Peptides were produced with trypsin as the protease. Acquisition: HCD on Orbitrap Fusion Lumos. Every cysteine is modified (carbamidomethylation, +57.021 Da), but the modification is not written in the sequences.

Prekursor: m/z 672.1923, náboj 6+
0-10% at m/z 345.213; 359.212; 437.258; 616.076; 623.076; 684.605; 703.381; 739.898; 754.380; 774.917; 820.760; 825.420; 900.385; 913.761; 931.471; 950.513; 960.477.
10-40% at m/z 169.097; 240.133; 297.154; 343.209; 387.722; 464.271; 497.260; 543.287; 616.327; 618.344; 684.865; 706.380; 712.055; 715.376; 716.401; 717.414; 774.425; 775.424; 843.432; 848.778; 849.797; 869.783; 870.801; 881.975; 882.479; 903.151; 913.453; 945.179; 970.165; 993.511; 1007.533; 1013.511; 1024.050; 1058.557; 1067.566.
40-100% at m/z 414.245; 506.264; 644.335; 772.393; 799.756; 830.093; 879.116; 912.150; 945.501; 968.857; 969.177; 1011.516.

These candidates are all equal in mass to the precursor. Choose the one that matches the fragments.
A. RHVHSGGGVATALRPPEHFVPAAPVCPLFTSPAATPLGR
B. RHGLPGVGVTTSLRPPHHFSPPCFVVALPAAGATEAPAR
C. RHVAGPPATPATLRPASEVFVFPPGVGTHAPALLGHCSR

B. Per candidate, the matched b and y ions number 1 for A, 26 for B and 3 for C.

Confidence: 99%
Fragment annotation: [(1011.516, "y11"), (879.116, "b24^3"), (830.093, "b23^3"), (912.150, "b25^3"), (772.393, "y8"), (506.264, "y11^2"), (644.335, "y6"), (968.857, "b27^3"), (414.245, "y4"), (843.432, "y9"), (543.287, "y5"), (945.179, "b26^3"), (497.260, "y11-H2O^2"), (343.209, "y3"), (464.271, "b4"), (1067.566, "b20^2"), (716.401, "b14^2"), (715.376, "y7"), (169.097, "internal PA"), (240.133, "internal PAA"), (618.344, "b6"), (774.425, "b8"), (993.511, "y11-H2O"), (717.414, "b7"), (712.055, "b20^3"), (1058.557, "b11-NH3"), (387.722, "b8^2"), (1024.050, "b19^2"), (297.154, "internal PAAG"), (754.380, "y8-H2O"), (825.420, "y9-H2O"), (437.258, "b9^2"), (950.513, "b18^2"), (359.212, "b7^2")]